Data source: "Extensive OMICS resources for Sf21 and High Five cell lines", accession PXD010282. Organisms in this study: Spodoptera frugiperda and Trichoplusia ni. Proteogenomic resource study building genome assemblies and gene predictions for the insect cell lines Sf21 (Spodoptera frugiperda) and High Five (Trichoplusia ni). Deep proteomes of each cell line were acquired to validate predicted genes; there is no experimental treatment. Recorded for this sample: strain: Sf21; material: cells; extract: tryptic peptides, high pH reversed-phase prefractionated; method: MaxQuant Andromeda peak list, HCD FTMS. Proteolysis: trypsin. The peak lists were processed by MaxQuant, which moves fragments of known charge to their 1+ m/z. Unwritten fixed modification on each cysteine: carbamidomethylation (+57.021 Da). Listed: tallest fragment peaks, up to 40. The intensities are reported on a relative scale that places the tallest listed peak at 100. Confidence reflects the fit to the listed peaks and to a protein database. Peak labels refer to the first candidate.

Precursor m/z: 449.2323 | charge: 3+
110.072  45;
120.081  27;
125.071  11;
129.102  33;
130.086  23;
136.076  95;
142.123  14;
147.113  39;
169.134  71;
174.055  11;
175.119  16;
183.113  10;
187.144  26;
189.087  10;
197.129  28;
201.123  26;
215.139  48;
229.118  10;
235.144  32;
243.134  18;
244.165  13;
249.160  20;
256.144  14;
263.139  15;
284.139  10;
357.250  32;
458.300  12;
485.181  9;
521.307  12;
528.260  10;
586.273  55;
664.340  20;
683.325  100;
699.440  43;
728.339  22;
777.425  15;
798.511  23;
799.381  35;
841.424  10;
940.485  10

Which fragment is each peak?
y1 147.113, y2 244.165, y4 528.260, y6 728.339, y7 841.424, b2 243.134, y1-H2O 129.102, y1-NH3 130.086, y6-CH4SO 664.340, y7-CH4SO 777.425, y8-CH4SO 940.485, a2 215.139, internal AEHM(+15.99) 485.181, imm. H 110.072, imm. Y 136.076

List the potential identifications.
LEVYLAEHM(+15.99)PK
Est. probability: 99%

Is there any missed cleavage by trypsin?
The peptide contains none.